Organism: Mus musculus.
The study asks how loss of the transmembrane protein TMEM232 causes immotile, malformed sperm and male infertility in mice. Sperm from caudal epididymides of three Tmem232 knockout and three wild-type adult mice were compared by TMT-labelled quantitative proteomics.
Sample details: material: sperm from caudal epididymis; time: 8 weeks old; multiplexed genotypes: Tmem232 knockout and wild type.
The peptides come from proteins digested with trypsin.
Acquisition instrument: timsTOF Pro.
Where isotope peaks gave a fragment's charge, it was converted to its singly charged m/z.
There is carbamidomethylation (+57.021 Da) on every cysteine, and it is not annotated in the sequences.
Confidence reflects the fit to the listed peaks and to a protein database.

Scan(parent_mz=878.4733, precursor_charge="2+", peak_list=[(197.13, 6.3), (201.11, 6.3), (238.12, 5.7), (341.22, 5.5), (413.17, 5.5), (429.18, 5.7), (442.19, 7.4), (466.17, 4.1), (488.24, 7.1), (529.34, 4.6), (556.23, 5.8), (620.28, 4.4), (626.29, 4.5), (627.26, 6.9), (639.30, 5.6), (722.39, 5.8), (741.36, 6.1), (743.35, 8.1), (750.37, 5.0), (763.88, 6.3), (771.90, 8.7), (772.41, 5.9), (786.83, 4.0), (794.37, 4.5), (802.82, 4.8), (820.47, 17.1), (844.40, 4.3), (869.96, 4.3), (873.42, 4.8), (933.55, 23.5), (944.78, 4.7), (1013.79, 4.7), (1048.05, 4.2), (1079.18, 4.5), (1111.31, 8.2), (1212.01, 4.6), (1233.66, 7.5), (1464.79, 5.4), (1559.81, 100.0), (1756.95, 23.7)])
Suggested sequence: PVPTQDNALYQQLLR
Certainty: 0.85
Could also be: none close
Formula: C78H126N22O24
Mass error: +0.3 ppm
Explained intensity: 47%
Cleavages seen: 5 of 14
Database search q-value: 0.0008
Protein match: Chloride intracellular channel protein 3 (Clic3, Q9D7P7)
Protein positions: 120-134
Specificity: one end was not made by the enzyme
What each peak is: 197.13 is b2+ | 529.34 is y4+ | 771.90 is y13-NH3++ | 820.47 is y6+ | 869.96 is p-NH3++ | 933.55 is y7+ | 1233.66 is y10+ | 1559.81 is y13+